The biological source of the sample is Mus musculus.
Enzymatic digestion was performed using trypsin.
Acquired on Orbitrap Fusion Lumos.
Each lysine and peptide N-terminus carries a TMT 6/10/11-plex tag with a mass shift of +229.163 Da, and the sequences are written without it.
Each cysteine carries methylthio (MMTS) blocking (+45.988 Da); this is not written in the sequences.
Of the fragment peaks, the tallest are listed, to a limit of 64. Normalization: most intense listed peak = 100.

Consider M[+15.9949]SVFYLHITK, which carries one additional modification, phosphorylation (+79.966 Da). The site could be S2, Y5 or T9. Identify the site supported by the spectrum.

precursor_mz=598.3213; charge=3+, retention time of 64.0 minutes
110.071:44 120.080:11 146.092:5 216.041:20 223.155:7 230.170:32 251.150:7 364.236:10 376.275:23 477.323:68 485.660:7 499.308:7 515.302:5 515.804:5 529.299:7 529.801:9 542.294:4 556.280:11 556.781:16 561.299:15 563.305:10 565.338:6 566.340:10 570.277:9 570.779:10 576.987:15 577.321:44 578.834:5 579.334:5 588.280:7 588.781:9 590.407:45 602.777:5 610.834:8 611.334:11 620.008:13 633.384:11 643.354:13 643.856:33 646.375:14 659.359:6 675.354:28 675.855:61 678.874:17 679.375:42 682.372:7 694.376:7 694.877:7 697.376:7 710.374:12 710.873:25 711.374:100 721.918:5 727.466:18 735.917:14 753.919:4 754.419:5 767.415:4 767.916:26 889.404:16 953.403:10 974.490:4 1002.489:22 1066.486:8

The position is Y5, as in M[+15.9949]SVFY[+79.9663]LHITK. Agreement with y6²⁺ at 542.294, b3 at 563.305 and b4 at 710.374 is found for Y5 but not for S2. y2 at 477.323, y3 at 590.407 and y4 at 727.466: consistent with Y5, not with T9.

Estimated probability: 99%
Ions assigned: 110.071 is Imm-H | 120.080 is Imm-F | 216.041 is Imm-Y(ph) | 230.170 is cleaved tag | 364.236 is y4²⁺ | 376.275 is y1 | 477.323 is y2 | 499.308 is b3-CH4SO | 542.294 is y6²⁺ | 563.305 is b3 | 576.987 is parent-CH4SO³⁺ | 590.407 is y3 | 646.375 is b4-CH4SO | 710.374 is b4 | 727.466 is y4 | 889.404 is b5-CH4SO | 953.403 is b5 | 1002.489 is b6-CH4SO | 1066.486 is b6